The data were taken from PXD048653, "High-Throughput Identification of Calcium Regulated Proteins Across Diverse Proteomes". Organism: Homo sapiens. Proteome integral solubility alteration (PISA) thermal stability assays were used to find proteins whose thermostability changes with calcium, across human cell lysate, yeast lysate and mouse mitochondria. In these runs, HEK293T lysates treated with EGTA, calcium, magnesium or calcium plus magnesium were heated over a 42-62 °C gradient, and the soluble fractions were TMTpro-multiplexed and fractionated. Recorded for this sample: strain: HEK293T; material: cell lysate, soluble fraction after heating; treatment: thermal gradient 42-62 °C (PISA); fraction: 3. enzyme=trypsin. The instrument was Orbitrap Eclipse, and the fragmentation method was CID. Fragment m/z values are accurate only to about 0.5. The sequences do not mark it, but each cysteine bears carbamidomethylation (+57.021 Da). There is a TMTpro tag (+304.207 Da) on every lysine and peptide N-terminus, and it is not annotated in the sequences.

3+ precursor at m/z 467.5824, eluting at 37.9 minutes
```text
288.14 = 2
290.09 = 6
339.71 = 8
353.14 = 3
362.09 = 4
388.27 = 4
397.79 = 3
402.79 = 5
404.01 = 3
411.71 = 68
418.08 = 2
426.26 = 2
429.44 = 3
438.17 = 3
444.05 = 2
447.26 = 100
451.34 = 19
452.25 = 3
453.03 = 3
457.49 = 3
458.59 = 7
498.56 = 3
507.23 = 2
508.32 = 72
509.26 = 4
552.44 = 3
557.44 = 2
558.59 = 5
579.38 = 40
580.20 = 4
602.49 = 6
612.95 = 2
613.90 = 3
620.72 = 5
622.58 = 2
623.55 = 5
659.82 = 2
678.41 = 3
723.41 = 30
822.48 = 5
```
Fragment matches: 451.34 -> y3, 508.32 -> y4, 579.38 -> y5, 678.41 -> y6, 339.71 -> y6(2+), 507.23 -> b2, 723.41 -> b4, 822.48 -> b5, 411.71 -> b5(2+), 447.26 -> b6(2+), 613.90 -> b9(2+), 452.25 -> y3+i, 509.26 -> y4+i, 580.20 -> y5+i
Match: SDSEVAGYIR
Chance of being right: 99%
Not ruled out: n/a
Chemical formula: C54[13C]7H98N14[15N]2O21; Calculated mass: 1399.7268 Da; Measured neutral mass: 1399.725 Da; Residues whose order the peaks leave open: S1-D2, S3-E4, Y8-I9